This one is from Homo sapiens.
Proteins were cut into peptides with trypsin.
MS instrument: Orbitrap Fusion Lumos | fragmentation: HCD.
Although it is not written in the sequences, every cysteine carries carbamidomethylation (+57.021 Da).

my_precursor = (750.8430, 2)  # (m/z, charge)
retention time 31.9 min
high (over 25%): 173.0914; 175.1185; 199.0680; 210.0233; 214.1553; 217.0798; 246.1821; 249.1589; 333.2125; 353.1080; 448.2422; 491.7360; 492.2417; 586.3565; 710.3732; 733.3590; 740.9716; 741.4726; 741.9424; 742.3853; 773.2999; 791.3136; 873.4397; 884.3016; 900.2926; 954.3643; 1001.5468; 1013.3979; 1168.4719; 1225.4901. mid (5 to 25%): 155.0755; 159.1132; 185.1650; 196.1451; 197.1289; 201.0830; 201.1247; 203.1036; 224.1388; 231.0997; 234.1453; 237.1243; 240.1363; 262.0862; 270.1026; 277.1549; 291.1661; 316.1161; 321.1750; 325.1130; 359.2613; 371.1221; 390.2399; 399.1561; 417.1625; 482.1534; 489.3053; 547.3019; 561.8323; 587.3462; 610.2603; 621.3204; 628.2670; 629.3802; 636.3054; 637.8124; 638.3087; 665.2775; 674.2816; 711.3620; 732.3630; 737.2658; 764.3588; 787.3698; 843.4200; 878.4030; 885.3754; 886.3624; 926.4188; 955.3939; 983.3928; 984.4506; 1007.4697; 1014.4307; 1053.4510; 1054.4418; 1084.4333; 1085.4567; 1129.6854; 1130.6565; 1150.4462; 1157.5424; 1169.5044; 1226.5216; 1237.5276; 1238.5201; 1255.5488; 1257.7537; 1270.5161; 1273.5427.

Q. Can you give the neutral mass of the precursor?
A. Applying (m/z − 1.00728) × 2 yields 1499.671 Da.

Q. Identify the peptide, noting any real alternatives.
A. [Gln->pyro-Glu]-QDGSEKYYVDSVK
Match confidence: almost certain, 99%

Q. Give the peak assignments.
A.
m/z 246.1821: y2+ +VK
m/z 333.2125: y3+ +S
m/z 448.2422: y4+ +D
m/z 547.3019: y5+ +V
m/z 710.3732: y6+ +Y
m/z 873.4397: y7+ +Y
m/z 1001.5468: y8+ +K
m/z 637.8124: y11++ +GSE
m/z 371.1221: b4+
m/z 628.2670: b6+ +EK
m/z 791.3136: b7+ +Y
m/z 1053.4510: b9+ +YV
m/z 1168.4719: b10+ +D
m/z 353.1080: b4-H2O+
m/z 482.1534: b5-H2O+
m/z 773.2999: b7-H2O+
m/z 1150.4462: b10-H2O+
m/z 199.0680: a2+
m/z 638.3087: y11++ 13C

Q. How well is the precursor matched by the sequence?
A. The computed m/z is 750.8463; the error is therefore -4.4 ppm.